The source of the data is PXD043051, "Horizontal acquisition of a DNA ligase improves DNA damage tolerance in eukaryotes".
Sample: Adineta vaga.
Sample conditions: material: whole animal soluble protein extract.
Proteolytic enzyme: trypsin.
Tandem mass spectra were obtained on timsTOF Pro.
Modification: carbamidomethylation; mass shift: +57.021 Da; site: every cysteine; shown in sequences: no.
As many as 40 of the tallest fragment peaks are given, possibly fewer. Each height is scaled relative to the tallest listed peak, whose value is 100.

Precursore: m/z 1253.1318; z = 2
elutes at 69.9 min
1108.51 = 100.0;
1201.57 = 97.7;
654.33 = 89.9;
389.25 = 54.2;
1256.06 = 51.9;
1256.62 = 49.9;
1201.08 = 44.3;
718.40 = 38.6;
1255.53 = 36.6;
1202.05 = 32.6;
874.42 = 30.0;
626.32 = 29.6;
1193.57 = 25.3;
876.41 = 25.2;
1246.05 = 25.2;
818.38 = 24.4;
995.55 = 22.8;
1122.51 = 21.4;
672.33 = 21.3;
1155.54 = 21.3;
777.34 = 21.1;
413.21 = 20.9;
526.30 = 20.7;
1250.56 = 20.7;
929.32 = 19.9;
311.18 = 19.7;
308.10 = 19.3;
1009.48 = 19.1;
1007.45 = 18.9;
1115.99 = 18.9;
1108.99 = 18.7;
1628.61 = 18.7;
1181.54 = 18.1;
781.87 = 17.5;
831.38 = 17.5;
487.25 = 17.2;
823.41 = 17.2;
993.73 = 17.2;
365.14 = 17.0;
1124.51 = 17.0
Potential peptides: {"GTTSGHIYGPGQGSFINIELISEK": 0.60, "IYPNVAFRSYTMLETSNETLR": 0.10}
Ions assigned (best match):
1108.51 = 100.0 = unknown;
1201.57 = 97.7 = unknown;
654.33 = 89.9 = b7;
389.25 = 54.2 = unknown;
1256.06 = 51.9 = unknown;
1256.62 = 49.9 = unknown;
1201.08 = 44.3 = unknown;
718.40 = 38.6 = y6;
1255.53 = 36.6 = unknown;
1202.05 = 32.6 = unknown;
874.42 = 30.0 = b9;
626.32 = 29.6 = a7;
1193.57 = 25.3 = unknown;
876.41 = 25.2 = unknown;
1246.05 = 25.2 = unknown;
818.38 = 24.4 = unknown;
995.55 = 22.8 = unknown;
1122.51 = 21.4 = unknown;
672.33 = 21.3 = unknown;
1155.54 = 21.3 = unknown;
777.34 = 21.1 = unknown;
413.21 = 20.9 = unknown;
526.30 = 20.7 = unknown;
1250.56 = 20.7 = unknown;
929.32 = 19.9 = unknown;
311.18 = 19.7 = unknown;
308.10 = 19.3 = unknown;
1009.48 = 19.1 = unknown;
1007.45 = 18.9 = unknown;
1115.99 = 18.9 = unknown;
1108.99 = 18.7 = unknown;
1628.61 = 18.7 = unknown;
1181.54 = 18.1 = unknown;
781.87 = 17.5 = unknown;
831.38 = 17.5 = unknown;
487.25 = 17.2 = unknown;
823.41 = 17.2 = unknown;
993.73 = 17.2 = unknown;
365.14 = 17.0 = unknown;
1124.51 = 17.0 = unknown